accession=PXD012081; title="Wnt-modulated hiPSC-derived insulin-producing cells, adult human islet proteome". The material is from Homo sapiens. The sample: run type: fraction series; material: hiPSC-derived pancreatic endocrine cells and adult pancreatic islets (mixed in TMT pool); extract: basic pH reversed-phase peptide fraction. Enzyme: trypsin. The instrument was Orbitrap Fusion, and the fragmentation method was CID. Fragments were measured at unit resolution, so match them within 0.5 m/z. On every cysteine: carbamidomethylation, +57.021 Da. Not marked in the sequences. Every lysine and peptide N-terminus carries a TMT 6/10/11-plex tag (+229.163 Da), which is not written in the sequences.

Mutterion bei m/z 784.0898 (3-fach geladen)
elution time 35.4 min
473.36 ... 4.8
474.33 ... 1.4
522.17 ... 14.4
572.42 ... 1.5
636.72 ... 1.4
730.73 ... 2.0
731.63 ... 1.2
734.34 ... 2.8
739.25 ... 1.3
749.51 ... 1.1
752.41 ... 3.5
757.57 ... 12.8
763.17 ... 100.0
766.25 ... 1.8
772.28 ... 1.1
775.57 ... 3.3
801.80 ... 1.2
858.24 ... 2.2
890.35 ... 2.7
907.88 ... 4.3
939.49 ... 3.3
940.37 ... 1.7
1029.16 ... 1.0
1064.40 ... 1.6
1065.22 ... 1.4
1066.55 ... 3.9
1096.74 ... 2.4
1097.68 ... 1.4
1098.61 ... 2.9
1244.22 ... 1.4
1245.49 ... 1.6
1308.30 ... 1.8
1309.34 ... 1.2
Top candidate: NSEM[+15.9949]ENENDKIVPK
Reliability: 90%
Close rivals: none close
Modified residues: oxidation on M4
Chemical formula: C91[13C]12H171N22[15N]3O34S
Calculated mass: 2349.2455 Da
Precursor error: +0.9 ppm
Explained intensity: 21%
Backbone bonds with an ion: 4 of 13
Protein match: DCC-interacting protein 13-beta (APPL2, Q8NEU8)
Organism: Homo sapiens
Observed mass: 2349.248 Da
Residues the ladder does not order: N1-E5, N6-D9, K10-I11, P13-K14
Marked peaks: {"473.36": "y2 +PK", "522.17": "y5++ +KIV", "757.57": "y9++", "890.35": "b11++", "939.49": "b12++ +V", "474.33": "y2 iso1"}